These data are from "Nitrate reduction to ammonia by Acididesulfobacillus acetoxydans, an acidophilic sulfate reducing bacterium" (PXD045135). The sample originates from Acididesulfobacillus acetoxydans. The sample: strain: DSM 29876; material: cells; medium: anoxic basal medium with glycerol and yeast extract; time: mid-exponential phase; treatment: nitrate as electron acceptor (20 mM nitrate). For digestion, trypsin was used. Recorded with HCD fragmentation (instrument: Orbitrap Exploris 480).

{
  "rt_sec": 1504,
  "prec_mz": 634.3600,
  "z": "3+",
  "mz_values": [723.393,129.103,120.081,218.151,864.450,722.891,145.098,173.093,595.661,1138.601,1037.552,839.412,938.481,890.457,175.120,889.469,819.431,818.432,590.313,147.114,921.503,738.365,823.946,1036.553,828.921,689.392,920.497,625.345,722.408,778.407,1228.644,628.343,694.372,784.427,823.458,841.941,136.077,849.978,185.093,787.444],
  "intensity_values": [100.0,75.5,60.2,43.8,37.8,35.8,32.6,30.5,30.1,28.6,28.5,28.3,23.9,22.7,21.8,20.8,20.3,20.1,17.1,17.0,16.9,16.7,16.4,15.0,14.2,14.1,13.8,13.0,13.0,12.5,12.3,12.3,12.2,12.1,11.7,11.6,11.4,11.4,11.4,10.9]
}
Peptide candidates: {"VRDIVVERESLFPSVR": 0.60}
Annotated peaks:
  120.081 immonium F
  175.120 y_1
  722.408 b_12 2+
  628.343 precursor-H2O 3+
  823.458 y_14 2+
  787.444 y_7-H2O
Probably mixed in: KTVVTGVEMFR, 2+, precursor 633.85. Ions: y_6 738.365, y_7 839.412, y_8 938.481, y_9 1037.552